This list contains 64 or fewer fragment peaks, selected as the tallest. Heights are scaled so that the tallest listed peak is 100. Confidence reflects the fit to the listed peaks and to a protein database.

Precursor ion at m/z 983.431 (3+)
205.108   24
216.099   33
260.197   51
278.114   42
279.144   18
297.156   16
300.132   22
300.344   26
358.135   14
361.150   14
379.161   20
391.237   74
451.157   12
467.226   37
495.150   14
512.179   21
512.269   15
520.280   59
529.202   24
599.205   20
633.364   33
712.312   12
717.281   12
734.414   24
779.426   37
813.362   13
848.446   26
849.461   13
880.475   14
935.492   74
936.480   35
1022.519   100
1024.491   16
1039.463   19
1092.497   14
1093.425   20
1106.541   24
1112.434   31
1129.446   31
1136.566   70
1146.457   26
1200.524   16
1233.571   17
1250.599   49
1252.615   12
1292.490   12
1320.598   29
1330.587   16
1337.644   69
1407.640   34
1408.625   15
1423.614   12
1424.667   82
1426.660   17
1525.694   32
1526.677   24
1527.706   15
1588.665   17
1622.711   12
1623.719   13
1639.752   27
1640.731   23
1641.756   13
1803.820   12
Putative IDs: {"GNQNDSTNDSIYNTSSNNSSNTLEMLK": 0.99}
Modifications: none
Chemical formula: C116H186N36O52S
Theoretical neutral mass: 2947.2738 Da
Backbone bonds with an ion: 18 of 26
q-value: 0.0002
Ion assignments:
internal TN	216.099
y2	260.197
internal YN	278.114
b3	300.132
internal QND	358.135
internal YNT-H2O	361.150
internal YNT	379.161
y3	391.237
b5-NH3	512.179
y4	520.280
b5	529.202
b6-NH3	599.205
y5	633.364
b7	717.281
y6	734.414
y7	848.446
y8	935.492
y9	1022.519
b11-NH3	1129.446
y10	1136.566
b11	1146.457
y11-NH3	1233.571
y11	1250.599
b12-NH3	1292.490
y12-NH3	1320.598
y12	1337.644
y13-NH3	1407.640
y13	1424.667
y14	1525.694
y15-NH3	1622.711
y15-NH3 isotope	1623.719
y15	1639.752

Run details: Sample origin: Plasmodium falciparum 3D7. Recorded for this sample: strain: 3D7. Digestion: trypsin. The measurements used Q Exactive HF-X as the mass spectrometer and HCD for fragmentation.